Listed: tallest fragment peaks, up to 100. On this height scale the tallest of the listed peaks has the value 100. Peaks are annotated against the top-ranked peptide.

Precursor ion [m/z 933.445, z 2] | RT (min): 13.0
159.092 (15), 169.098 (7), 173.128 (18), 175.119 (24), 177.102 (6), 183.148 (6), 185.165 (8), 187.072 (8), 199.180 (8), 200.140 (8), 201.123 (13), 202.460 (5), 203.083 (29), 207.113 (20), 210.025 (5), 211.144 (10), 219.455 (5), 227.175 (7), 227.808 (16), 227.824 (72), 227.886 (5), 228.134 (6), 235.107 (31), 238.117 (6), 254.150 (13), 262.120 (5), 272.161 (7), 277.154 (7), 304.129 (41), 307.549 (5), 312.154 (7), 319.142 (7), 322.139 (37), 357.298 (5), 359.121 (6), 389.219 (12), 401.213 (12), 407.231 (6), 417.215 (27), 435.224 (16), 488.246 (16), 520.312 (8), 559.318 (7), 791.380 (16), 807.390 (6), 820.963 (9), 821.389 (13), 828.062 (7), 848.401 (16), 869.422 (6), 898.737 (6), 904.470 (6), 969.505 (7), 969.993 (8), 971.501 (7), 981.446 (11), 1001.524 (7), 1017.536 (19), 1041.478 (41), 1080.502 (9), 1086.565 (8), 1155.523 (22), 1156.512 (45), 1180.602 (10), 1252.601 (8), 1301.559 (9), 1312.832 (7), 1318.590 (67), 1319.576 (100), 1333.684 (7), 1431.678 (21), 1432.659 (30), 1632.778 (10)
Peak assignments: imm W (159.092) | y1+ (175.119) | a2+ (207.113) | b2+ (235.107) | internal-ASL-H2O (254.150) | internal-ASL (272.161) | b3-H2O+ (304.129) | b3+ (322.139) | y3+ (401.213) | a4+ (407.231) | b4-H2O+ (417.215) | b4+ (435.224) | y4+ (488.246) | b7-H2O+ (807.390) | y6+ (821.389) | y8+ (1041.478) | y9+ (1155.523) | y10-NH3+ (1301.559) | y10+ (1318.590) | y11+ (1431.678)
Peptide: YASLIYNGYWFSPER, 0.99
Mods: none
Elemental formula: C90H120N20O24
Calculated monoisotopic mass: 1864.8784 Da
Intensity explained: 39%
Bond coverage: 10 of 14
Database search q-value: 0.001
From protein: Argininosuccinate synthase (argG, Q9PHK7)
Protein positions: 313-327
Species: Campylobacter jejuni
Precursor neutral mass: 1864.875 Da

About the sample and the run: This sample is of Campylobacter jejuni origin. Proteolysis: trypsin. Acquisition was done on Orbitrap Exploris 240.